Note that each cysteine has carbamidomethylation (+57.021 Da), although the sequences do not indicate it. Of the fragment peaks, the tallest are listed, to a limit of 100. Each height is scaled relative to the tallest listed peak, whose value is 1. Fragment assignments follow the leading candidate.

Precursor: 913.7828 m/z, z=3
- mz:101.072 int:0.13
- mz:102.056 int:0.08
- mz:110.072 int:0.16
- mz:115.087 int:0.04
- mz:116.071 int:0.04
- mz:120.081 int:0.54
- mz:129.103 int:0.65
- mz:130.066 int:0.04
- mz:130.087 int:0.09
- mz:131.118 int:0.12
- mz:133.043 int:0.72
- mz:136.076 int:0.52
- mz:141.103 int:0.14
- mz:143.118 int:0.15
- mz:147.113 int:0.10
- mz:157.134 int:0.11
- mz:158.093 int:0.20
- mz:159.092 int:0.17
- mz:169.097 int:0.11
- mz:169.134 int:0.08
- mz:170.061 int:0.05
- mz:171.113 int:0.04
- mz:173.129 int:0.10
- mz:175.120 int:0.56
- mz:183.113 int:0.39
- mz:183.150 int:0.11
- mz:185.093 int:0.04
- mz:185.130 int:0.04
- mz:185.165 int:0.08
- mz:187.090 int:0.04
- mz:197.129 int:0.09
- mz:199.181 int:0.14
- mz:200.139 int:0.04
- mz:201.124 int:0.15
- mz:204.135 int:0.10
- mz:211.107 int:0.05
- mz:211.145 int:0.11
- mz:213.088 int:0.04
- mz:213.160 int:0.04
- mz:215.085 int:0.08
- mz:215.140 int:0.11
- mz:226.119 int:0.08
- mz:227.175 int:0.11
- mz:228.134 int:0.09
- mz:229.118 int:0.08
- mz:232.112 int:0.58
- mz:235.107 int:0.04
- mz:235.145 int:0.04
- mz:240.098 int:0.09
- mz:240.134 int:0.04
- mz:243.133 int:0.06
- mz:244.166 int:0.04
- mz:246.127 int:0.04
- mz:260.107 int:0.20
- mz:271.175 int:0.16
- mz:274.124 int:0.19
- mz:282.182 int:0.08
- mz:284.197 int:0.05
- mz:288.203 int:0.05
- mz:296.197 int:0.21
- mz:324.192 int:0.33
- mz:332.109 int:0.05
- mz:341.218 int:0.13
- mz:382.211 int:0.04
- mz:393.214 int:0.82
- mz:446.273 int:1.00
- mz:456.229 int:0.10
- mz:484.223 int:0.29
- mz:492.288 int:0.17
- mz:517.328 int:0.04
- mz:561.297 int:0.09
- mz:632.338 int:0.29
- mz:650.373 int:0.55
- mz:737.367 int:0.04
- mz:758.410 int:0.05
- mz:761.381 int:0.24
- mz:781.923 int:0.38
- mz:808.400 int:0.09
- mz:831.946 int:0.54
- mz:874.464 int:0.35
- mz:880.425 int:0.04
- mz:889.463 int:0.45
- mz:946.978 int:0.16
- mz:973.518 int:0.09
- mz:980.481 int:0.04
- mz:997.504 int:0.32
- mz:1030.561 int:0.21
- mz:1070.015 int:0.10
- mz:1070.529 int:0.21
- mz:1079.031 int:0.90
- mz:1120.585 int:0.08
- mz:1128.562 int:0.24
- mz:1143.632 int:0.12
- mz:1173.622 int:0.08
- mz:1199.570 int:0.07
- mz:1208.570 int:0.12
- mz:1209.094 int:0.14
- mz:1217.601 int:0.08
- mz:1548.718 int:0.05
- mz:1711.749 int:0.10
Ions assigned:
- 446.27: y4
- 1079.03: y19++
- 133.04: imm C(cam)
- 232.11: internal-CV-CO
- 175.12: y1
- 650.37: y12++
- 120.08: imm F
- 831.95: y15++
- 136.08: imm Y
- 889.46: y16++
- 183.11: a2
- 874.46: y8
- 324.19: b3
- 997.50: y18++
- 632.34: y6
- 484.22: b4
- 761.38: y7
- 1128.56: y20++
- 1030.56: y10
- 1070.53: y19-NH3++
- 296.20: a3
- 260.11: internal-CV
- 158.09: y1-NH3
- 274.12: internal-IC
- 271.18: y2-NH3
- 946.98: y17++
- 143.12: internal-LG-CO
- 101.07: imm Q
- 1208.57: y21++
- 1143.63: y11
- 157.13: internal-AI-CO
- 215.14: internal-LE-CO
- 1070.02: y19-H2O++
- 456.23: a4
- 561.30: y5
- 973.52: y9
- 102.06: imm E
- 185.17: internal-VI-CO
- 1199.57: y21-H2O++
- 243.13: internal-LE
- 758.41: y14++
- 332.11: internal-TDD
- 211.11: b2
- 288.20: y2
- 246.13: internal-IC-CO
- 171.11: internal-LG
- 213.16: internal-VI
- 185.13: internal-AI
Hits: {"[Gln->pyro-Glu]-QVICVYTDDFTDRLGVLEADSAIR": "99%"}
Molecular formula: C119H187N31O41S
Calculated mass: 2738.3221 Da
Error: +1.6 ppm
Share of listed intensity explained: 67%
Taxon: Homo sapiens
Precursor neutral mass: 2738.327 Da

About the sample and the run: The sample material stems from Homo sapiens. Sample details: material: peripheral blood mononuclear cells; treatment: untreated control; extract: cytoplasmic proteins; method: LC-MS/MS, Q Exactive. The digestion used trypsin. Fragmentation type: HCD.